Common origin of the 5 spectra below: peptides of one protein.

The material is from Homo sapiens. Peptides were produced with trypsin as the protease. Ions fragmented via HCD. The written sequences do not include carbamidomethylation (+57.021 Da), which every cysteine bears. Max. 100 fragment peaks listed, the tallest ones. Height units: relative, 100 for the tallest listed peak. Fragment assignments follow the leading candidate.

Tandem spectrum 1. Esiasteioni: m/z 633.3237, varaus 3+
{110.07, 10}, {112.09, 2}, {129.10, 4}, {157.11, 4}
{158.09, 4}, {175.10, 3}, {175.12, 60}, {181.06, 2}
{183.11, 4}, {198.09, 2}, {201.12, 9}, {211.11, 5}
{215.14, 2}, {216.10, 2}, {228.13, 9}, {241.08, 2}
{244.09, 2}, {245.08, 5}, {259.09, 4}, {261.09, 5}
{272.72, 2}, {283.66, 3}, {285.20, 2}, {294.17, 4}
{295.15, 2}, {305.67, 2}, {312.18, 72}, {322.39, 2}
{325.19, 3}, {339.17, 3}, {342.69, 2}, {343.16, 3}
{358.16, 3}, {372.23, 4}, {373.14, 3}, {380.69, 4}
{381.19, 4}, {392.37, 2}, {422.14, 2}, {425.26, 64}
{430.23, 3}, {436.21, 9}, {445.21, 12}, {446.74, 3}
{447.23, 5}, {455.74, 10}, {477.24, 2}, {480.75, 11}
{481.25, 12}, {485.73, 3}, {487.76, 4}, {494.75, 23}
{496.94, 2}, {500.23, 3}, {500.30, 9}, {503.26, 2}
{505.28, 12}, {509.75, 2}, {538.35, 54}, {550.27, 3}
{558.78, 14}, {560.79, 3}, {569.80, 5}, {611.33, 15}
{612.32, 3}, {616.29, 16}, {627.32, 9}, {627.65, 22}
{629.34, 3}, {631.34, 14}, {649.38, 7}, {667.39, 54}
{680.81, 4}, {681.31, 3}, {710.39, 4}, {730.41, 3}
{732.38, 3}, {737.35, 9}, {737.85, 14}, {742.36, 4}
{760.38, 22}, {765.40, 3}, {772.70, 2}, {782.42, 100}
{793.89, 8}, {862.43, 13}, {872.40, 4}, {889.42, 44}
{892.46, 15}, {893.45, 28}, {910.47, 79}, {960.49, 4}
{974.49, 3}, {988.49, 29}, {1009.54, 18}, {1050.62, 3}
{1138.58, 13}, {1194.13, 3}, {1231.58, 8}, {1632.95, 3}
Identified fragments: {"782.42": "y6", "910.47": "y7", "312.18": "y2", "425.26": "y3", "175.12": "y1", "538.35": "y4", "667.39": "y5", "889.42": "b7", "988.49": "b8", "893.45": "y7-NH3", "494.75": "b8^2", "760.38": "b6", "627.65": "p-NH3^3", "1009.54": "y8", "616.29": "b10^2", "892.46": "y7-H2O", "631.34": "b5", "737.85": "b12^2 M+1", "558.78": "b9^2", "862.43": "b14^2", "1138.58": "y9", "445.21": "b7^2", "505.28": "y8^2", "455.74": "y7^2", "110.07": "immonium H", "627.32": "p-H2O^3", "500.30": "b4", "737.35": "b12^2", "228.13": "internal VQ", "436.21": "b7-H2O^2", "793.89": "b13^2", "1231.58": "b10", "649.38": "y5-H2O", "245.08": "internal DE", "261.09": "internal ME", "447.23": "y7-NH3^2", "569.80": "y9^2", "960.49": "a8", "372.23": "b3", "294.17": "y2-H2O", "742.36": "b6-H2O", "259.09": "internal EE", "680.81": "b11^2", "872.40": "b7-NH3", "158.09": "y1-NH3", "380.69": "b6^2", "157.11": "y1-H2O", "446.74": "y7-H2O^2", "325.19": "y5-H2O^2", "732.38": "a6", "343.16": "internal VQD", "550.27": "b9-NH3^2", "560.79": "y9-H2O^2", "358.16": "internal EEV", "373.14": "internal QDE", "241.08": "internal EE-H2O", "244.09": "internal QD", "216.10": "internal SQ", "198.09": "internal SQ-H2O", "295.15": "y2-NH3", "285.20": "b2", "112.09": "immonium R-NH3"}
Call: RKSQMEEVQDELIHR
Posterior probability: 0.99
Other candidates: none

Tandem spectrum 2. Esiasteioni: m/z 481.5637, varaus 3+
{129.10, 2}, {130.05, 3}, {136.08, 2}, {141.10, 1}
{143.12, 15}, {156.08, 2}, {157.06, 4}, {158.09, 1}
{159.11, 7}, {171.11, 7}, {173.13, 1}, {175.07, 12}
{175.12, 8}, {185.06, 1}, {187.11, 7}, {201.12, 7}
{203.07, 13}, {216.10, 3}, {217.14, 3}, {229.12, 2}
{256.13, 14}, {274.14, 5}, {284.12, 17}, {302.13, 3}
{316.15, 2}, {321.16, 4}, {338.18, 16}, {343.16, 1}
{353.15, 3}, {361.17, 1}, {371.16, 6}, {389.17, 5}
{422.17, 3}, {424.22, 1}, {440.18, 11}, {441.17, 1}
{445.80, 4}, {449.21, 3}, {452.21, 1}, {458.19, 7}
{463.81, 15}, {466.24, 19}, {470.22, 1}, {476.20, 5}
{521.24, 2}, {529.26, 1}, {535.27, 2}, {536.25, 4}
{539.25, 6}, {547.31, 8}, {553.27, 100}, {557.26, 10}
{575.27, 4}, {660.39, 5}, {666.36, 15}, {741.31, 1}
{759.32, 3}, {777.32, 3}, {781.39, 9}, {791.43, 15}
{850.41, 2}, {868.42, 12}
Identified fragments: {"553.27": "y4", "466.24": "y3", "284.12": "b3-H2O", "338.18": "y2", "666.36": "y5", "203.07": "b2", "175.07": "a2", "868.42": "y7", "557.26": "b6-H2O", "781.39": "y6", "175.12": "y1", "458.19": "b5-H2O", "201.12": "internal IS", "159.11": "internal SV-CO", "187.11": "internal SV", "371.16": "b4-H2O", "274.14": "a3", "476.20": "b5", "389.17": "b4", "575.27": "b6", "321.16": "y2-NH3", "536.25": "y4-NH3", "449.21": "y3-NH3", "302.13": "b3", "216.10": "internal SQ", "759.32": "b8-H2O", "777.32": "b8", "229.12": "internal DI", "316.15": "internal SDI", "850.41": "y7-H2O", "535.27": "y4-H2O", "136.08": "immonium Y", "185.06": "b2-H2O", "361.17": "a4", "158.09": "y1-NH3", "173.13": "internal IS-CO"}
Call: DSVSSVSDISQYR
Posterior probability: 0.99
Other candidates: none

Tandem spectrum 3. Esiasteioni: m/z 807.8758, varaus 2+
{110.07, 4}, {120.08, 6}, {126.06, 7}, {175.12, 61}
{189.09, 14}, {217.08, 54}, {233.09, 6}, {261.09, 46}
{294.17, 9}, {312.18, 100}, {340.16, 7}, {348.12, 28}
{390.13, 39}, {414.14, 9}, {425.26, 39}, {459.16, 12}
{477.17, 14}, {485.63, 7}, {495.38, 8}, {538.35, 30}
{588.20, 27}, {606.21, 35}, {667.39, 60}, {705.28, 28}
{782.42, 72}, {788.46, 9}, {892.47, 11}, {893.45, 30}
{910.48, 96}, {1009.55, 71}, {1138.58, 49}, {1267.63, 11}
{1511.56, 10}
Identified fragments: {"312.18": "y2", "910.48": "y7", "782.42": "y6", "1009.55": "y8", "175.12": "y1", "667.39": "y5", "217.08": "b2", "1138.58": "y9", "261.09": "internal Q(deam)M", "425.26": "y3", "390.13": "internal Q(deam)ME", "606.21": "b5", "893.45": "y7-NH3", "538.35": "y4", "348.12": "b3", "705.28": "b6", "588.20": "b5-H2O", "189.09": "a2", "477.17": "b4", "459.16": "b4-H2O", "892.47": "y7-H2O", "1267.63": "y10", "294.17": "y2-H2O", "110.07": "immonium H"}
Call: SQ(deam)MEEVQDELIHR
Posterior probability: 0.99
Other candidates: none

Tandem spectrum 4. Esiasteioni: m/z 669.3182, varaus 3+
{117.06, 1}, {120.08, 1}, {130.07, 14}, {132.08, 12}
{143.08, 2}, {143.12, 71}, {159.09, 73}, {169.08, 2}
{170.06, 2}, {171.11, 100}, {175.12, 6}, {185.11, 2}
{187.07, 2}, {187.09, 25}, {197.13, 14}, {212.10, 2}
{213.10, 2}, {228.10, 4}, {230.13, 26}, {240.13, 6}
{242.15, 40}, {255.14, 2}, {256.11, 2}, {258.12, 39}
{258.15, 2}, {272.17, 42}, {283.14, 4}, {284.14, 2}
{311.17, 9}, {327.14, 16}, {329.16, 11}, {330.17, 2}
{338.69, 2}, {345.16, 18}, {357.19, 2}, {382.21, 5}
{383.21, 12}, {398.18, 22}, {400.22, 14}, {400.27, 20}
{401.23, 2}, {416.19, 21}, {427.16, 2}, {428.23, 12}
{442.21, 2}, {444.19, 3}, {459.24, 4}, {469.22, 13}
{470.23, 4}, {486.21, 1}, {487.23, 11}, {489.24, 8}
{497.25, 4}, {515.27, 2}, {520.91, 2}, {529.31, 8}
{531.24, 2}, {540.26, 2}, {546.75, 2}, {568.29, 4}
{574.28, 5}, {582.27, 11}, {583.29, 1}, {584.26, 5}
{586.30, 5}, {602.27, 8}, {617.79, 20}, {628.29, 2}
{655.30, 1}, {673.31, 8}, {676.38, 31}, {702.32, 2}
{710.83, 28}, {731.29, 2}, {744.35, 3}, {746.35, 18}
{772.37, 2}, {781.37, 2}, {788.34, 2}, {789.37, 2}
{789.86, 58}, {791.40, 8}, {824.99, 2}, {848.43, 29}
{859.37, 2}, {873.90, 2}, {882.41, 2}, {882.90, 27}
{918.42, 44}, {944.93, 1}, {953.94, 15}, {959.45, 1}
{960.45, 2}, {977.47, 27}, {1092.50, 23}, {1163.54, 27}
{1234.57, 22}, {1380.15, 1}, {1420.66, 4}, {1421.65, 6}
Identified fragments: {"171.11": "b2", "159.09": "immonium W", "143.12": "a2", "789.86": "y14^2", "918.42": "y16^2", "272.17": "y2", "242.15": "b3", "258.12": "internal AW", "676.38": "y5", "848.43": "y7", "710.83": "y12^2", "977.47": "y8", "882.90": "y15^2", "1163.54": "y10", "230.13": "internal AW-CO", "1092.50": "y9", "1234.57": "y11", "416.19": "internal AAWS", "400.27": "y3", "617.79": "y11^2", "746.35": "y13^2", "345.16": "internal AWS", "327.14": "internal AWS-H2O", "953.94": "y17^2", "428.23": "b4", "582.27": "y10^2", "489.24": "y8^2", "529.31": "y4", "791.40": "y6", "240.13": "internal EK-H2O", "1421.65": "y12 M+1", "175.12": "y1", "586.30": "b6", "1420.66": "y12", "497.25": "b5-H2O", "568.29": "b6-H2O", "444.19": "internal WAAD", "546.75": "y9^2", "515.27": "b5", "258.15": "internal EK", "960.45": "y8-NH3", "772.37": "b7", "873.90": "y15-H2O^2", "143.08": "internal AA", "338.69": "y5^2", "859.37": "b16-NH3^2", "187.07": "internal AD", "255.14": "y2-NH3", "531.24": "internal WSAW", "702.32": "y12-NH3^2", "120.08": "immonium F", "959.45": "y8-H2O", "944.93": "y17-H2O^2"}
Call: VAAWSAWAADQ(deam)GDFEKPR
Posterior probability: 0.99
Other candidates: none

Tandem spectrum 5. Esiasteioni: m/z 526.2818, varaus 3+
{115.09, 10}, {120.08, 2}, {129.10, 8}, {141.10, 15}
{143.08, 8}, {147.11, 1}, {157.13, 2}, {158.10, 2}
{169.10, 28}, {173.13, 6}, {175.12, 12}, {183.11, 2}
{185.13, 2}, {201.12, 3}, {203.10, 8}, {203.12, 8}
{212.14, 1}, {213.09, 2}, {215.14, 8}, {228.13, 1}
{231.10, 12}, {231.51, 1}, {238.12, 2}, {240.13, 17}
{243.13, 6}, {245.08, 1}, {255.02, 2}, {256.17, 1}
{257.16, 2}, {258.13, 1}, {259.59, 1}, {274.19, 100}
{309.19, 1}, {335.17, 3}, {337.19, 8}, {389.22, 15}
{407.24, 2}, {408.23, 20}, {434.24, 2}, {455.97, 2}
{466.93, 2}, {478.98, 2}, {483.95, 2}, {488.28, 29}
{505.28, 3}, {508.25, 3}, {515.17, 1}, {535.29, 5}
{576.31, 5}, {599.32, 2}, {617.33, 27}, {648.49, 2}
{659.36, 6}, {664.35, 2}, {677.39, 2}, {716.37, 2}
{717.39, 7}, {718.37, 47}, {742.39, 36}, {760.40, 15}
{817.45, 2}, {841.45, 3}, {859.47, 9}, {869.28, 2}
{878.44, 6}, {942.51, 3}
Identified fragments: {"274.19": "y2", "718.37": "y6", "742.39": "b9-H2O", "488.28": "y4", "169.10": "b2", "617.33": "y5", "408.23": "b5", "240.13": "b3", "760.40": "b9", "141.10": "a2", "389.22": "y3", "175.12": "y1", "231.10": "internal TQ(deam)", "859.47": "b10", "203.10": "internal TQ(deam)-CO", "337.19": "b4", "173.13": "internal TV-CO", "659.36": "b8", "576.31": "y11-H2O^2", "505.28": "b6", "201.12": "internal TV", "942.51": "b11-H2O", "841.45": "b10-H2O", "257.16": "y2-NH3", "817.45": "y7", "183.11": "internal TV-H2O", "213.09": "internal TQ(deam)-H2O", "599.32": "y5-H2O", "434.24": "internal PAPAP", "309.19": "a4", "212.14": "a3"}
Call: APAPAPPGTVTQ(deam)VDVR
Posterior probability: 0.99
Other candidates: none

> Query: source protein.
Epidermal growth factor receptor kinase substrate 8 (EPS8, Q12929).

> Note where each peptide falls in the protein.
DSVSSVSDISQYR (54-66), APAPAPPGTVTQVDVR (215-230), VAAWSAWAADQGDFEKPR (233-250), RKSQMEEVQDELIHR (683-697), SQMEEVQDELIHR (685-697).

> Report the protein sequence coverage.
62 of 822 residues, which is 8%.